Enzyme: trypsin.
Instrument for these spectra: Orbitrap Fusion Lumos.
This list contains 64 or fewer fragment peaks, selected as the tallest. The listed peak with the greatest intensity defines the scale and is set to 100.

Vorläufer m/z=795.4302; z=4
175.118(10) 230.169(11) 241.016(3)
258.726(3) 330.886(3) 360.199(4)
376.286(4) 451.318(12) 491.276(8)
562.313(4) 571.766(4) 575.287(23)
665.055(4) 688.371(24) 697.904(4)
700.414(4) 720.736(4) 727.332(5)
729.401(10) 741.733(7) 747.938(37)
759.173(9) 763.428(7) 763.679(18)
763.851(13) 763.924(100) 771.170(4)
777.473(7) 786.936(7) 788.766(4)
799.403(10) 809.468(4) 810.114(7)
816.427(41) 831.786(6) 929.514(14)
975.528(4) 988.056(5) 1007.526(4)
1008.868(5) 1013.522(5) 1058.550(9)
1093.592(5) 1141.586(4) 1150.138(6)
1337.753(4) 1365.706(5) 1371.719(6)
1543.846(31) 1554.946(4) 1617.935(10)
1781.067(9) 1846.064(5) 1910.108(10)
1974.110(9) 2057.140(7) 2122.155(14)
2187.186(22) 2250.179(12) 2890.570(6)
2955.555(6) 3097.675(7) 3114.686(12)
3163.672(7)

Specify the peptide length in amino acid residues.
It has 19 residues.

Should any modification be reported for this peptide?
Yes, it bears a TMTpro tag on the N-terminus, a TMTpro tag on K1, a TMTpro tag on K2, oxidation on M3 and oxidation on M10.

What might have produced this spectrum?
[TMTpro]-K[TMTpro]K[TMTpro]M[Oxidation]EGDLNEM[Oxidation]EIQLSQANR
Match probability: 99%
Runners-up: none

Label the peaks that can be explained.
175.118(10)[y1] 230.169(11)[n/a] 241.016(3)[n/a]
258.726(3)[n/a] 330.886(3)[n/a] 360.199(4)[y3]
376.286(4)[n/a] 451.318(12)[n/a] 491.276(8)[n/a]
562.313(4)[n/a] 571.766(4)[n/a] 575.287(23)[y5]
665.055(4)[n/a] 688.371(24)[y6] 697.904(4)[n/a]
700.414(4)[n/a] 720.736(4)[n/a] 727.332(5)[n/a]
729.401(10)[n/a] 741.733(7)[n/a] 747.938(37)[n/a]
759.173(9)[n/a] 763.428(7)[n/a] 763.679(18)[n/a]
763.851(13)[n/a] 763.924(100)[n/a] 771.170(4)[n/a]
777.473(7)[n/a] 786.936(7)[n/a] 788.766(4)[n/a]
799.403(10)[y7-NH3] 809.468(4)[b6++] 810.114(7)[n/a]
816.427(41)[y7] 831.786(6)[n/a] 929.514(14)[y8]
975.528(4)[n/a] 988.056(5)[n/a] 1007.526(4)[n/a]
1008.868(5)[n/a] 1013.522(5)[n/a] 1058.550(9)[y9]
1093.592(5)[n/a] 1141.586(4)[y10-CH4SO] 1150.138(6)[n/a]
1337.753(4)[n/a] 1365.706(5)[n/a] 1371.719(6)[n/a]
1543.846(31)[n/a] 1554.946(4)[n/a] 1617.935(10)[b6]
1781.067(9)[b8-CH4SO] 1846.064(5)[n/a] 1910.108(10)[b9-CH4SO]
1974.110(9)[b9] 2057.140(7)[b10-CH4SO] 2122.155(14)[n/a]
2187.186(22)[n/a] 2250.179(12)[b11] 2890.570(6)[n/a]
2955.555(6)[n/a] 3097.675(7)[n/a] 3114.686(12)[n/a]
3163.672(7)[n/a]